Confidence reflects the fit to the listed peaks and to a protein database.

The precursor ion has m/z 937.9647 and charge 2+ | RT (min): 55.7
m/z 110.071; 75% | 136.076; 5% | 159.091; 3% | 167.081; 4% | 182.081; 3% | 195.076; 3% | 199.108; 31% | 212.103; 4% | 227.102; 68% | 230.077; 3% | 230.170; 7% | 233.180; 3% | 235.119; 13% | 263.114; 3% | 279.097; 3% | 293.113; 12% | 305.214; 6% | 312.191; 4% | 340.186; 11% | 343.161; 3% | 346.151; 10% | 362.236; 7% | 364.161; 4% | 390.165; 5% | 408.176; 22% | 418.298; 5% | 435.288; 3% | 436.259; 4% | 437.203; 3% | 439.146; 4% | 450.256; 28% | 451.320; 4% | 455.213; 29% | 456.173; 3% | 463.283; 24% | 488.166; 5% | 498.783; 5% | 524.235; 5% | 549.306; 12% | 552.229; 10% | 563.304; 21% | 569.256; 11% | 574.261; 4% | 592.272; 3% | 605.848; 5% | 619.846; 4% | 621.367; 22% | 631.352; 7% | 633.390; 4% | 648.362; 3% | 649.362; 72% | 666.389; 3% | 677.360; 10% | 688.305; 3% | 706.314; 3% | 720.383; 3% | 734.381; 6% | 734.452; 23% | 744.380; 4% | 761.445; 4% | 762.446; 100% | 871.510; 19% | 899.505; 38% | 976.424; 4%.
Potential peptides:
- (+304.21)-GTWIHPEIDNPEY (99%)
Formula: C80[13C]7H124N18[15N]2O26 | Calculated monoisotopic mass: 1873.9171 Da | Error: -1.2 ppm | Intensity explained: 82% | Cleavages seen: 11 of 12 | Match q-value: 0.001 | Neutral mass: 1873.915 Da | Termini: one end was not made by the enzyme
Matched peaks: [(110.07, "immonium H"), (136.08, "immonium Y"), (159.09, "immonium W"), (182.08, "y1"), (199.11, "PE-CO internal"), (212.10, "NP internal"), (227.10, "PE internal"), (230.08, "DN internal"), (235.12, "HP internal"), (293.11, "y2-H2O"), (305.21, "intact tag"), (340.19, "PEI internal"), (343.16, "IDN internal"), (346.15, "HPE-H2O internal"), (362.24, "b1"), (364.16, "HPE internal"), (390.17, "y3-H2O"), (408.18, "y3"), (435.29, "a2"), (455.21, "PEID internal"), (456.17, "DNPE internal"), (463.28, "b2"), (498.78, "b6++"), (563.30, "b7++"), (569.26, "PEIDN internal"), (619.85, "b8++"), (621.37, "a3"), (631.35, "b3-H2O"), (649.36, "b3"), (677.36, "b9++"), (734.38, "b10++"), (734.45, "a4"), (762.45, "b4"), (871.51, "a5"), (899.51, "b5"), (976.42, "y8")]

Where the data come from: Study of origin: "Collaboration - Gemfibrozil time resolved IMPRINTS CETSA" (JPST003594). In terms of species, the sample is from Homo sapiens. Sample details: strain: PC3; fraction: 5. Digest: trypsin. Spectra were acquired by HCD fragmentation; the instrument was Q Exactive.